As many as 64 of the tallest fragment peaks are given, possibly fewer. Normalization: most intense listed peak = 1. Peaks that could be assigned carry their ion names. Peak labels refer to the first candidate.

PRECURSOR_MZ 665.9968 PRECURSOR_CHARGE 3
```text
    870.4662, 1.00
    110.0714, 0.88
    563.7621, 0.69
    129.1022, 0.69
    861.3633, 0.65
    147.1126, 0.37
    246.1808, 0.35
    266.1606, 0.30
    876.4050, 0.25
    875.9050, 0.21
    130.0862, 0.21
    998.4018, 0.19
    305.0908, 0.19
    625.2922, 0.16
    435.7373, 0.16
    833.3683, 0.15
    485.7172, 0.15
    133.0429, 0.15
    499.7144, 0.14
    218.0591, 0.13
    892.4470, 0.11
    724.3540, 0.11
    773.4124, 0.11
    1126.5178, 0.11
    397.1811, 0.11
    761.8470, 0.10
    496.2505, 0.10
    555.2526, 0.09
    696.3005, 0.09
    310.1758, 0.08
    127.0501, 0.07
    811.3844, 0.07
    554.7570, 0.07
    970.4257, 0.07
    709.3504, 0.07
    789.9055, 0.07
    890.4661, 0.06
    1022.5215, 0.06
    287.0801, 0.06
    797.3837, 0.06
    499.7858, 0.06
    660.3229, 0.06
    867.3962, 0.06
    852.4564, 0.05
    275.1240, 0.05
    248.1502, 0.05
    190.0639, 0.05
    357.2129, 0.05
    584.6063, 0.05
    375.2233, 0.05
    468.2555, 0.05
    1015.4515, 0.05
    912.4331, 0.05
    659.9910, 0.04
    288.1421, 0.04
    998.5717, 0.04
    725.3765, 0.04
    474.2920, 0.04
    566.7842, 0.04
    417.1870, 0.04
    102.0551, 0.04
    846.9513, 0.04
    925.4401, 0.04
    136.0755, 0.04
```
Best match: not identified
Precursor neutral mass: 1994.969 Da

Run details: Biological source: Homo sapiens. Recombinant human tau 0N4R was phosphorylated in vitro by PKA followed by either GSK-3beta or SAPK4 to produce hyperphosphorylated tau. Phosphorylation sites were mapped by LC-MS/MS in three independent experiments for each kinase combination. The sample: material: recombinant tau 0N4R protein; genotype: wild type tau; treatment: PKA then SAPK4 phosphorylation. Protease for the digest: trypsin. Acquisition was done on Q Exactive.